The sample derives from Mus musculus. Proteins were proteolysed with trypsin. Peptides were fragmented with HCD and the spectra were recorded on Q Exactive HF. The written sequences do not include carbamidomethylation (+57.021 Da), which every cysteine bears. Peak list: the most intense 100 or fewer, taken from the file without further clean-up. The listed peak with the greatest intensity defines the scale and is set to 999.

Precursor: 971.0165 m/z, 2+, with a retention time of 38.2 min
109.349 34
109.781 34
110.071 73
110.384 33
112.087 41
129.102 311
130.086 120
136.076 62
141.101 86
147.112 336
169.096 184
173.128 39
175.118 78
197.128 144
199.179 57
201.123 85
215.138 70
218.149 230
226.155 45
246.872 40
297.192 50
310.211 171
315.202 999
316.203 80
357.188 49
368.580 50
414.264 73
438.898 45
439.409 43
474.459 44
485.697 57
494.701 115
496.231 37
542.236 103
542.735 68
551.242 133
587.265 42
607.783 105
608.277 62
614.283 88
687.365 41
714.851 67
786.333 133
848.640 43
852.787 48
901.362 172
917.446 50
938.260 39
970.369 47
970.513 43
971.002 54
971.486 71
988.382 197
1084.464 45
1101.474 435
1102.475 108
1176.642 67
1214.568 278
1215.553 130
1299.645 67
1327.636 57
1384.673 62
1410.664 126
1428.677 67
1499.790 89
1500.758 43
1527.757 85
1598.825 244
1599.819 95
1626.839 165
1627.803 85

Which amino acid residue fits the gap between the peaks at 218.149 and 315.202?
The spacing comes out at 97.053. That corresponds to proline (P), residue mass 97.053.

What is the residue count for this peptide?
It has 18 residues.

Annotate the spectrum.
147.11 is y1+ +K, 218.15 is y2+ +A, 315.20 is y3+ +P, 414.26 is y4+ +V, 357.19 is b3+ +RAE, 614.28 is b5+ +QE, 786.33 is b7+ +GD, 901.36 is b8+ +D, 988.38 is b9+ +S, 494.70 is b9++, 1101.47 is b10+ +L, 551.24 is b10++, 1214.57 is b11+ +L, 607.78 is b11++, 1327.64 is b12+ +I, 1428.68 is b13+ +T, 714.85 is b13++, 1527.76 is b14+ +V, 1626.84 is b15+ +V, 129.10 is y1-H2O+, 130.09 is y1-NH3+, 201.12 is y2-NH3+, 297.19 is y3-H2O+, 485.70 is b9-H2O++, 1084.46 is b10-NH3+, 542.24 is b10-H2O++, 1410.66 is b13-H2O+, 1299.65 is a12+, 1598.83 is a15+, 141.10 is int(PA-CO), 169.10 is int(PA), 197.13 is int(VP), 215.14 is int(IT), 112.09 is imm. R-NH3, 316.20 is y3+ iso1, 542.74 is b10-H2O++ iso1, 1102.48 is b10+ iso1, 1599.82 is a15+ iso1

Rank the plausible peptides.
RAEQEGDDSLLITVVPAK
Probability: 99%

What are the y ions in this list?
y1, y2, y3 and y4.

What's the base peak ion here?
The ion at m/z 315.202 is y3+, corresponding to the last 3 residues (PAK), charge 1+.

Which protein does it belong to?
Nexilin (Nexn, G4W8R3), residues 146 to 163.